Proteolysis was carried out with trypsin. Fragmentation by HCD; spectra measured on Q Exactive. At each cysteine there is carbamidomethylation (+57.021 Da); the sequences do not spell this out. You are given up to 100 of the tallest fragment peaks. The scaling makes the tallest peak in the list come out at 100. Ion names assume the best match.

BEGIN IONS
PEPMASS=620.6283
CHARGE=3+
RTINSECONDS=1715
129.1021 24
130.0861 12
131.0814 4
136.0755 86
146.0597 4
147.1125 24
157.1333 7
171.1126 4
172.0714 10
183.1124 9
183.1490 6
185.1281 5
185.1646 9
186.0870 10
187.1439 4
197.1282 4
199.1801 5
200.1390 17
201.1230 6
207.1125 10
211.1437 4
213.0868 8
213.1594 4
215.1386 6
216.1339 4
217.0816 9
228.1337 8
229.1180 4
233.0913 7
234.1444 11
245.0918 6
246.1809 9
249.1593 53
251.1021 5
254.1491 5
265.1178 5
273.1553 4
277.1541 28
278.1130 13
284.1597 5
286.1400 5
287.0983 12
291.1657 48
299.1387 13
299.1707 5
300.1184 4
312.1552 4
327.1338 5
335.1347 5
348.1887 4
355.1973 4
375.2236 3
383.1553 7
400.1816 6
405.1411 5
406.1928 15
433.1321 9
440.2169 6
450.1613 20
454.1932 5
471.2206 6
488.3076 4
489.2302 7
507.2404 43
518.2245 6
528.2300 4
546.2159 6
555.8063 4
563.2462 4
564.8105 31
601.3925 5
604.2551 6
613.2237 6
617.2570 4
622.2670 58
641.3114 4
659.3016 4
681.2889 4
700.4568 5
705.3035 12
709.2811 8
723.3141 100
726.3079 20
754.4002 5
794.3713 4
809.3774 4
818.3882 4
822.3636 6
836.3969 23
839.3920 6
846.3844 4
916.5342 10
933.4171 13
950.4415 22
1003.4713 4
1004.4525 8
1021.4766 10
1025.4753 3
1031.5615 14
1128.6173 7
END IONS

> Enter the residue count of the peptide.
It has 17 residues.

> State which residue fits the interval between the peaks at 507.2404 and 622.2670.
Taking the difference yields 115.0266, in agreement with aspartate (D), residue mass 115.0269.

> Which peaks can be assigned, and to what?
m/z 147.11: y1
m/z 234.14: y2
m/z 291.17: y3
m/z 406.19: y4
m/z 507.24: y5
m/z 622.27: y6
m/z 723.31: y7
m/z 836.40: y8
m/z 950.44: y9
m/z 1021.48: y10
m/z 277.15: b2
m/z 440.22: b3
m/z 726.31: b6
m/z 839.39: b7
m/z 129.10: y1-H2O
m/z 130.09: y1-NH3
m/z 216.13: y2-H2O
m/z 273.16: y3-H2O
m/z 489.23: y5-H2O
m/z 604.26: y6-H2O
m/z 705.30: y7-H2O
m/z 818.39: y8-H2O
m/z 933.42: y9-NH3
m/z 1003.47: y10-H2O
m/z 1004.45: y10-NH3
m/z 709.28: b6-NH3
m/z 822.36: b7-NH3
m/z 249.16: a2
m/z 157.13: LA-CO internal
m/z 172.07: NG internal
m/z 185.13: LA internal
m/z 186.09: AN internal
m/z 187.14: LT-CO internal
m/z 197.13: LT-H2O internal
m/z 200.14: NL-CO internal
m/z 201.12: DL-CO internal
m/z 215.14: LT internal
m/z 217.08: TD internal
m/z 228.13: NL internal
m/z 229.12: DL internal
m/z 278.11: YN internal
m/z 286.14: GDL internal
m/z 287.10: NGD internal
m/z 299.14: YY-CO internal
m/z 299.17: LAN internal
m/z 327.13: YY internal
m/z 335.13: YNG internal
m/z 400.18: NGDL internal
m/z 450.16: YNGD internal
m/z 136.08: Imm-Y

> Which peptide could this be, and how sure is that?
IYYNGDLANLTDTDGSK
Estimated probability: 99%
Competing matches: n/a

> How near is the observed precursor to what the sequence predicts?
m/z calculated: 620.6268. Resulting error: +2.5 ppm.

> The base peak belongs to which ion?
Ion: y7. m/z: 723.3141. Corresponds to the last 7 residues (TDTDGSK), charge 1+.